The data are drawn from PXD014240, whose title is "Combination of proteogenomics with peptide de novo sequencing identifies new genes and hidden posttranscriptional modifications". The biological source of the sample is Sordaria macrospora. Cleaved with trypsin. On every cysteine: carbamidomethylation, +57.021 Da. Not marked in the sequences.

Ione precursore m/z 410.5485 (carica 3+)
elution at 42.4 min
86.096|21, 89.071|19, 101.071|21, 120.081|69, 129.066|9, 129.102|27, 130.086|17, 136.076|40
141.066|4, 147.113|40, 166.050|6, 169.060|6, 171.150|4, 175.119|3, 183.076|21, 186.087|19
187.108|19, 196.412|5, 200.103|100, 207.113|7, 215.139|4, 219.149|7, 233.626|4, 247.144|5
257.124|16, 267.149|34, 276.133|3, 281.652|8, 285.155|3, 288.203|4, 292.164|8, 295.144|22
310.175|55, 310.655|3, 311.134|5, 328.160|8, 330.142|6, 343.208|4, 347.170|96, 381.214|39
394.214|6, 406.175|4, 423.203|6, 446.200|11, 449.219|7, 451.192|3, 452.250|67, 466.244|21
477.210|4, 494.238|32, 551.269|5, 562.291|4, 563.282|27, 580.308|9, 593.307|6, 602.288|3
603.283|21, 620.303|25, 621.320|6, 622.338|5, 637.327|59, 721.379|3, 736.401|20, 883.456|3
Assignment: AQFFVGQAAYK
Est. probability: 0.99
Other candidates: nothing close
Theoretical neutral mass: 1228.6241 Da | Explained intensity: 82% | Bond coverage: 9 of 10 | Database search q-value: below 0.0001 | Protein's organism: Sordaria macrospora | Precursor neutral mass: 1228.624 Da | Order taken from the database: A1-Q2
Peak assignments: 147.11 [y(1)], 310.18 [y(2)], 381.21 [y(3)], 452.25 [y(4)], 580.31 [y(5)], 637.33 [y(6)], 736.40 [y(7)], 200.10 [b(2)], 347.17 [b(3)], 494.24 [b(4)], 593.31 [b(5)], 129.10 [y(1)-H2O], 130.09 [y(1)-NH3], 292.16 [y(2)-H2O], 563.28 [y(5)-NH3], 620.30 [y(6)-NH3], 310.66 [y(6)-NH3^2], 183.08 [b(2)-NH3], 330.14 [b(3)-NH3], 477.21 [b(4)-NH3], 466.24 [a(4)], 186.09 [internal GQ], 219.15 [internal FV-CO], 247.14 [internal FV], 257.12 [internal GQA], 267.15 [internal FF-CO], 276.13 [internal QF], 285.16 [internal VGQ], 295.14 [internal FF], 328.16 [internal GQAA], 394.21 [internal FFV], 423.20 [internal QFF], 101.07 [Imm-Q], 120.08 [Imm-F], 136.08 [Imm-Y]